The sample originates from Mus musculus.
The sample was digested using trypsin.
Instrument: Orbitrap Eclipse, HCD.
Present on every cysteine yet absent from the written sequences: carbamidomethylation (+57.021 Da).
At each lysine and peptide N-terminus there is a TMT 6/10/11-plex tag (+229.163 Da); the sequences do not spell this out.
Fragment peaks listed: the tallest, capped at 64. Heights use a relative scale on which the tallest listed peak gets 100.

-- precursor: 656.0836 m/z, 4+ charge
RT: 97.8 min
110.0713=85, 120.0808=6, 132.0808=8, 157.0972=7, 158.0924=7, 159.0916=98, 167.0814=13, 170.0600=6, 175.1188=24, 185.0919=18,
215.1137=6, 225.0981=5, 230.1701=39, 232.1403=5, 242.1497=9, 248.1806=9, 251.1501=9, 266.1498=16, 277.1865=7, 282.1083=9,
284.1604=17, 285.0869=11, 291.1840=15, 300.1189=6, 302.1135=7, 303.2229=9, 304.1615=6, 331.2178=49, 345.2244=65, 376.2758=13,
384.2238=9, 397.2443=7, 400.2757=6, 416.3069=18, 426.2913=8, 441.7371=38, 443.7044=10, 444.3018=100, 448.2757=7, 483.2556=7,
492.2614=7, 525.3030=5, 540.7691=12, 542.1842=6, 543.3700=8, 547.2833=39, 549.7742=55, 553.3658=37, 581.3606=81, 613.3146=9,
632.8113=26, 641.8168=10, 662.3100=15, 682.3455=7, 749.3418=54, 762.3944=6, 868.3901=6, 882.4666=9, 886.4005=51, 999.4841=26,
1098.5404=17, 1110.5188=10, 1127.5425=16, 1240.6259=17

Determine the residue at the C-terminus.
Arginine, written R.

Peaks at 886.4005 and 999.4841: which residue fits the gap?
The distance between the peaks is 113.0836, which fits the residue mass of leucine or isoleucine (L/I), 113.0841.

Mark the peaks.
175.12	y1 +R
232.14	y2 +G
345.22	y3 +L
547.28	y5 +SD
662.31	y6 +D
749.34	y7 +S
886.40	y8 +H
443.70	y8^2+
999.48	y9 +L
1127.54	y10 +Q
1240.63	y11 +L
762.39	y14^2+ +PSV
331.22	b1 +T
444.30	b2 +L
581.36	b3 +H
291.18	b3^2+
384.22	b4^2+ +W
882.47	b5 +D
441.74	b5^2+
492.26	b6^2+ +T
1098.54	b7 +D
549.77	b7^2+
641.82	b9^2+ +PS
158.09	y1-NH3
215.11	y2-NH3
868.39	y8-H2O
1110.52	y10-NH3
426.29	b2-H2O
483.26	b6-H2O^2+
540.77	b7-H2O^2+
632.81	b9-H2O^2+
682.35	b10-H2O^2+
303.22	a1
416.31	a2
553.37	a3
157.10	PS-CO internal
167.08	PS-H2O internal
185.09	PS internal
225.10	HS internal
242.15	LQ internal
251.15	LH internal
266.15	PSV-H2O internal
282.11	DPS-H2O internal
284.16	PSV internal
300.12	DPS internal
302.11	WD internal
397.24	PSVL internal
525.30	PSVLQ internal
110.07	Imm-H
159.09	Imm-W
230.17	cleaved tag

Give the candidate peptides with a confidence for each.
TLHWDTDPSVLQLHSDSDLGR
Confidence in the match: 0.99

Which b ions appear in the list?
b1, b2, b3, b4, b5, b6, b7 and b9.

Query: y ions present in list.
y1, y2, y3, y5, y6, y7, y8, y9, y10, y11 and y14.

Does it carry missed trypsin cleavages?
No site was missed.

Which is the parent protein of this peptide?
Cytoplasmic dynein 1 intermediate chain 2 (Dync1i2, D6Q0F5), residues 130 to 150.